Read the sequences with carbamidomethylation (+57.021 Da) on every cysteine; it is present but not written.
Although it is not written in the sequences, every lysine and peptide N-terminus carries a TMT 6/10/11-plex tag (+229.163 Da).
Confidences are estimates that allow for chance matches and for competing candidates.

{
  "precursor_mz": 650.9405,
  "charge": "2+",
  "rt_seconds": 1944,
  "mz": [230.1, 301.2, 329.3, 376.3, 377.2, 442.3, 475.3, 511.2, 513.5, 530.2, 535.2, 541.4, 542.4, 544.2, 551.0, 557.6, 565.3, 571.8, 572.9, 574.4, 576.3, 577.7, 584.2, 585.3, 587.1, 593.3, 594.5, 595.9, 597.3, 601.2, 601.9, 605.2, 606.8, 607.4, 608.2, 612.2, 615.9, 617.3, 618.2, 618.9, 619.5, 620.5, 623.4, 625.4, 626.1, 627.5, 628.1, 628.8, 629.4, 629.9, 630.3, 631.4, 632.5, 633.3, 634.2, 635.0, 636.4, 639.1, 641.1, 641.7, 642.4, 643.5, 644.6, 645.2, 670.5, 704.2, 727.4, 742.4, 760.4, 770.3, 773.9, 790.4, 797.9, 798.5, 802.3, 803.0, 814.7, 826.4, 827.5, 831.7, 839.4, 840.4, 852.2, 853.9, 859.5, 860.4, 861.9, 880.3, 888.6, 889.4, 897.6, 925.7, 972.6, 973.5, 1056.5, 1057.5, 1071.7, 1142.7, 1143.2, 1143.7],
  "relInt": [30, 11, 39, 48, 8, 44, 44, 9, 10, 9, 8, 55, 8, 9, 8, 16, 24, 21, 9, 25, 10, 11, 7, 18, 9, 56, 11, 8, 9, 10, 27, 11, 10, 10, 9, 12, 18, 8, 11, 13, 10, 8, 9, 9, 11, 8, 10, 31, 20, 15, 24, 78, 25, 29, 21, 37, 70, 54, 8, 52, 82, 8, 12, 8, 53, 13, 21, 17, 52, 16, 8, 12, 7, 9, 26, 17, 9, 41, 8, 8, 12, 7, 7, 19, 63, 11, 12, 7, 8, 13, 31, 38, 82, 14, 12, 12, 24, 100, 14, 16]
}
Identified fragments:
y1+ +K 376.3
y2+ +V 475.3
y3+ +V 574.4
y4+ +G 631.4
y5+ +E 760.4
y6+ +V 859.5
y7+ +I 972.6
b1+ +V 329.3
b2+ +I 442.3
b3+ +V 541.4
b4+ +E 670.5
b5+ +G 727.4
b6+ +V 826.4
b7+ +V 925.7
a1+ 301.2
a3+ 513.5
p-H2O++ 641.7
y1+ M+1 377.2
b3+ M+1 542.4
y4+ M+1 632.5
b6+ M+1 827.5
y6+ M+1 860.4
y7+ M+1 973.5
Interpretation: VIVEGVVK
Estimated confidence: 99%
Modified residues: only the fixed ones
Precursor error: +10.2 ppm
Cleavages seen: 7 of 7
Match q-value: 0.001
Organism: Escherichia coli

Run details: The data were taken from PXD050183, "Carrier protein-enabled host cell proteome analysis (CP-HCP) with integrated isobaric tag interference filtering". Sample species: Escherichia coli. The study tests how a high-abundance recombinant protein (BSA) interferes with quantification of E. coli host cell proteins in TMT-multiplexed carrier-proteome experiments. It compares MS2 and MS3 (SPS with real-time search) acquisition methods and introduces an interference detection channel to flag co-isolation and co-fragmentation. Sample details: strain: DH5-alpha; material: cell lysate digest; medium: LB broth. The digestion used trypsin. Recorded with CID fragmentation (instrument: Orbitrap Fusion). MS2 resolution: low (0.5 m/z tolerance).